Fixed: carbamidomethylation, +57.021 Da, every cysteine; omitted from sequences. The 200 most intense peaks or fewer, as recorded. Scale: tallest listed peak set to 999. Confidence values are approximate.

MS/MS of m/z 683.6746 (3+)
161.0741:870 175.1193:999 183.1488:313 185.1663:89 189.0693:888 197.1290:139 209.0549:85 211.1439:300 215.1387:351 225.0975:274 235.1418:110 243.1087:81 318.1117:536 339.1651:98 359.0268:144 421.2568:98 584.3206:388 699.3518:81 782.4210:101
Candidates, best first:
1. GMEIVYSTEALRDYFVR, 90%
Molecular formula: C92H141N23O28S; Calculated monoisotopic mass: 2048.0037 Da; Mass error: -0.8 ppm; Intensity explained: 65%; Bond coverage: 6 of 16; Order not fixed by the main ion series: G1-M2, I4-R12, F15-V16
Labelled peaks:
161.0741,a2
175.1193,y1
189.0693,b2
318.1117,b3
421.2568,y3
584.3206,y4
699.3518,y5

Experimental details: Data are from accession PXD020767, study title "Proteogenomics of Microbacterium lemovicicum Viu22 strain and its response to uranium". Organism: Microbacterium sp. LEw-1055. Proteins separated by SDS-PAGE, bands sliced and digested with trypsin; peptides analysed by nanoLC-MS/MS on a Q Exactive HF with a 180-min gradient. Conditions of this sample: strain: Viu22. The sample was digested using trypsin. The instrument used was Q Exactive HF.